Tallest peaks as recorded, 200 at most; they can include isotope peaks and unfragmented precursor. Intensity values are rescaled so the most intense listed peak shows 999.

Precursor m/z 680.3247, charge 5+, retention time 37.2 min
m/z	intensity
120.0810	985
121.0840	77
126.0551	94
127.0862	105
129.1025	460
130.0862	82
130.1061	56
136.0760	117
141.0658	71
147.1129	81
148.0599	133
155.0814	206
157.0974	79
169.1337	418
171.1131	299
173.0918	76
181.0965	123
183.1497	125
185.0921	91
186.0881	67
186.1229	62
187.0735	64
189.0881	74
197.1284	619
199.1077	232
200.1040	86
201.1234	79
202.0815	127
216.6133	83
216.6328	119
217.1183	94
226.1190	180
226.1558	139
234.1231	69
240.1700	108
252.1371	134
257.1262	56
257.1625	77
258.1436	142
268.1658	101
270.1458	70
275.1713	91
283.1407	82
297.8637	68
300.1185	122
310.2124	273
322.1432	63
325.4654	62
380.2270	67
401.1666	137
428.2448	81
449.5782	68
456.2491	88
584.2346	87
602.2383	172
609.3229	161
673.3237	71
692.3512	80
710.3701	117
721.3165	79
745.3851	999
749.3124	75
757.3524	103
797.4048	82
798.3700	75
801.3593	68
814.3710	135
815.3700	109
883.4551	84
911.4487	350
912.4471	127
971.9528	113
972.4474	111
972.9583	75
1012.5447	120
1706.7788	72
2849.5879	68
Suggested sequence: PVIPSDTSNFPTAQGSNNPKDNSSKGSEHEQK, probable
Calculated mass: 3396.5818 Da | Precursor mass error: +1.6 ppm | Bond coverage: 12 of 31 | Neutral mass: 3396.587 Da
Peak annotations: 147.11 [y1 +K], 275.17 [y2 +Q], 181.10 [y4+++ +HE], 757.35 [y6 +SE], 814.37 [y7 +G], 971.95 [y18++], 197.13 [b2 +PV], 310.21 [b3 +I], 609.32 [b6 +PSD], 710.37 [b7 +T], 797.40 [b8 +S], 911.45 [b9 +N], 129.10 [y1-H2O], 130.09 [y1-NH3], 257.16 [y2-H2O], 258.14 [y2-NH3], 169.13 [a2], 883.46 [a9], 257.13 [internal AQG], 270.15 [internal PTA], 300.12 [internal PSD], 401.17 [internal PSDT], 602.24 [internal PSDTSN], 120.08 [imm. F], 121.08 [imm. F 13C], 130.11 [y1-H2O 13C], 815.37 [y7 13C], 912.45 [b9 13C], 972.45 [y18++ 13C]

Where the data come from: Cleaved with trypsin. The data come from Q Exactive HF.